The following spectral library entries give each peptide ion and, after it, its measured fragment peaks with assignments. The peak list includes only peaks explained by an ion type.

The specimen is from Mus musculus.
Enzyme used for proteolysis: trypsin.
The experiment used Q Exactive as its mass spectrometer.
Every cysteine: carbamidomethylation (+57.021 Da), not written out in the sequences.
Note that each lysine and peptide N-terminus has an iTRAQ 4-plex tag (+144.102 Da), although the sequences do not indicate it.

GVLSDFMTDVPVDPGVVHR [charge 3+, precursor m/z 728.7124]
104.053 ... 62 Imm-M
110.071 ... 21 Imm-H
120.081 ... 98 Imm-F
145.109 ... 36 tag ion
155.081 ... 17 int PG
169.133 ... 102 int VP-CO
175.119 ... 108 y1
197.128 ... 51 int VP
202.130 ... 29 b1
217.082 ... 27 int TD
254.149 ... 24 int PGV
273.204 ... 35 a2
295.151 ... 40 y2-NH3
301.199 ... 92 b2
312.155 ... 116 int DVP
312.177 ... 28 y2
332.697 ... 53 y6++
386.289 ... 29 a3
394.219 ... 18 y3-NH3
411.248 ... 28 y3
414.283 ... 112 b3
483.303 ... 33 b4-H2O
490.278 ... 37 int PGVVH
501.313 ... 40 b4
567.335 ... 52 y5
598.331 ... 38 b5-H2O
616.342 ... 486 b5
647.363 ... 60 y6-NH3
664.389 ... 999 y6
735.417 ... 79 a6
761.408 ... 18 y7-H2O
763.411 ... 355 b6
779.415 ... 61 y7
878.483 ... 36 y8
894.451 ... 73 b7
975.537 ... 219 y9
995.499 ... 21 b8
1092.518 ... 27 b9-H2O
1110.525 ... 155 b9
Confidence in the match: high, 99%

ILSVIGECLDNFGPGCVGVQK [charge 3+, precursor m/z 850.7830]
120.081 ... 739 Imm-F
133.043 ... 173 Imm-C(cam)
145.109 ... 403 tag ion
258.194 ... 160 b1
291.215 ... 999 y1
302.149 ... 135 int FGP
371.277 ... 110 b2
389.148 ... 105 int CLD
402.246 ... 458 y2-NH3
419.274 ... 178 y2
440.299 ... 363 b3-H2O
458.309 ... 345 b3
518.345 ... 104 y3
539.369 ... 493 b4-H2O
557.377 ... 427 b4
575.363 ... 451 y4
670.463 ... 249 b5
674.426 ... 165 y5
856.527 ... 150 b7
988.541 ... 252 y8
1045.558 ... 186 y9
Confidence in the match: high, 99%